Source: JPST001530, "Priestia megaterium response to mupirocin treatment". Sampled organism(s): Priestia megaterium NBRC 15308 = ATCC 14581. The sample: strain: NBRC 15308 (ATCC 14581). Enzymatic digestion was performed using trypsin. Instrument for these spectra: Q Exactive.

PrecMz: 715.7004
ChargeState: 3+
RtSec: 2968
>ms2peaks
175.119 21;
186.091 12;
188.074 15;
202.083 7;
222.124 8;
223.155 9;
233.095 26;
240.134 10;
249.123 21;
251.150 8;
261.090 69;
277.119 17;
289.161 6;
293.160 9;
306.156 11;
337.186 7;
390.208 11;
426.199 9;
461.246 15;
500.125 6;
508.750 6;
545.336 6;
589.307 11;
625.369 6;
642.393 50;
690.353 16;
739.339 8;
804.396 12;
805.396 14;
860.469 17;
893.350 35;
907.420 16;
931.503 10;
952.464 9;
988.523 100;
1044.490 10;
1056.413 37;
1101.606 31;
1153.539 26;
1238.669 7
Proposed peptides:
#1 (-17.03)-QKADQANPAHIGASMPGTVIR (99%)
Modifications: cyclisation to pyroglutamate on the N-terminus
Share of listed intensity explained: 48%
Bonds covered: 11 of 20
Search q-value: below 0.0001
Source protein: Pyruvate carboxylase (pyc, A0A0B6AIT7)
Residues: 1072-1092
Taxon: Priestia megaterium
Neutral mass: 2144.079 Da
Order not fixed by the main ion series: Q1-K2, A3-D4, Q5-N7, P8-A9, S14-M15, G17-I20
Interpreted peaks:
mz,ion
175.119,y1
222.124,b2-H2O
223.155,int HI-CO
240.134,b2
251.150,int HI
293.160,b3-H2O
306.156,int PAH
426.199,b4
545.336,y5
625.369,y6-NH3
642.393,y6
739.339,b7
860.469,y8
907.420,b9
931.503,y9
988.523,y10
1044.490,b10
1101.606,y11
1238.669,y12